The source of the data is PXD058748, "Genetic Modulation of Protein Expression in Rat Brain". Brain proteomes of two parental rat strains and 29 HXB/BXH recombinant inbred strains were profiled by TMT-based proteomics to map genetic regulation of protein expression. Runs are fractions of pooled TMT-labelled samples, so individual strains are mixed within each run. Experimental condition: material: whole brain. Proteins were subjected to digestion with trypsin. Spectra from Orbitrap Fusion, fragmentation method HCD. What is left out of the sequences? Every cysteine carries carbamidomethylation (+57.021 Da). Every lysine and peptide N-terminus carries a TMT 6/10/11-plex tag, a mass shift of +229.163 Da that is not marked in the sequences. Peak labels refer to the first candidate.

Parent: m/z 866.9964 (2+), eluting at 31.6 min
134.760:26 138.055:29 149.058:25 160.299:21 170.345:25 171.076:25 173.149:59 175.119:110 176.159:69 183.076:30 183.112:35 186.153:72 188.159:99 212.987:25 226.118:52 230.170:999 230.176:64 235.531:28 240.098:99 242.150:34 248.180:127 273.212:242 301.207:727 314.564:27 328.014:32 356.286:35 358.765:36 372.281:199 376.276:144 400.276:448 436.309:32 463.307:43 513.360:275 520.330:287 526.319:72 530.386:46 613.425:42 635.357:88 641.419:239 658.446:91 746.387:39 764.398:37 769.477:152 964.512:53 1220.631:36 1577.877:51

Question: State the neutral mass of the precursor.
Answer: Take the m/z, subtract 1.00728, multiply what remains by 2, and you get 1731.978 Da.

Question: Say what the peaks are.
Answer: 376.276 = y1 | 463.307 = y2 | 520.330 = y3 | 635.357 = y4 | 764.398 = y5 | 964.512 = y7 | 1220.631 = y9 | 301.207 = b1 | 400.276 = b2 | 513.360 = b3 | 641.419 = b4 | 769.477 = b5 | 746.387 = y5-H2O | 273.212 = a1 | 372.281 = a2 | 613.425 = a4 | 242.150 = internal LQ | 230.170 = whole tag

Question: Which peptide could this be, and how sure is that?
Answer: AVLQQVTEDGSK - high, 99%

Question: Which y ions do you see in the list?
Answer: y1, y2, y3, y4, y5, y7 and y9.